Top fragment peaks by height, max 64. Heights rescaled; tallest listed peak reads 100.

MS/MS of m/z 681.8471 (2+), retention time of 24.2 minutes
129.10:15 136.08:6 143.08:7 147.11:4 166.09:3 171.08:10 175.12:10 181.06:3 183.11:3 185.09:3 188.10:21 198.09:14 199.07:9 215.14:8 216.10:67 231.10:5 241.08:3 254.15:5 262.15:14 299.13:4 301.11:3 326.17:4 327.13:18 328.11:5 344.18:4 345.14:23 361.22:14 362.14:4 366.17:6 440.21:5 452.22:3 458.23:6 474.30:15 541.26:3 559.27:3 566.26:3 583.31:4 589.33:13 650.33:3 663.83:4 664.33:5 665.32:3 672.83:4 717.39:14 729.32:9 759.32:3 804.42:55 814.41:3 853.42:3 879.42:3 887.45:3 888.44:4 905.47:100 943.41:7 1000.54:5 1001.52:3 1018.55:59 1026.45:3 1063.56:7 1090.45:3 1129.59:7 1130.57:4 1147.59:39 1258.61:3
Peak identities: 175.12 y1 +R | 262.15 y2 +S | 361.22 y3 +V | 474.30 y4 +I | 589.33 y5 +D | 717.39 y6 +Q | 804.42 y7 +S | 905.47 y8 +T | 1018.55 y9 +L | 1147.59 y10 +E | 216.10 b2 +NT | 345.14 b3 +E | 458.23 b4 +L | 559.27 b5 +T | 887.45 y8-H2O | 888.44 y8-NH3 | 1000.54 y9-H2O | 1001.52 y9-NH3 | 1129.59 y10-H2O | 1130.57 y10-NH3 | 198.09 b2-H2O | 199.07 b2-NH3 | 327.13 b3-H2O | 328.11 b3-NH3 | 440.21 b4-H2O | 541.26 b5-H2O | 188.10 a2 | 215.14 LT internal | 231.10 TE internal | 326.17 TEL-H2O internal | 344.18 TEL internal
Top candidate: NTELTSQDIVSR (confident, 99%)
Formula: C55H95N17O23 | Monoisotopic mass: 1361.6787 Da | Share of listed intensity explained: 78% | Cleavages seen: 10 of 11 | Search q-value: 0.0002 | Source protein: Alanine--tRNA ligase (Aars, A0A2B4S5N4) | Residues the ladder does not order: N1-T2

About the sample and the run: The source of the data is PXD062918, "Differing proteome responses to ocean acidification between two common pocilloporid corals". Sample organism: Stylophora pistillata. The protease here was trypsin. Acquired with HCD fragmentation.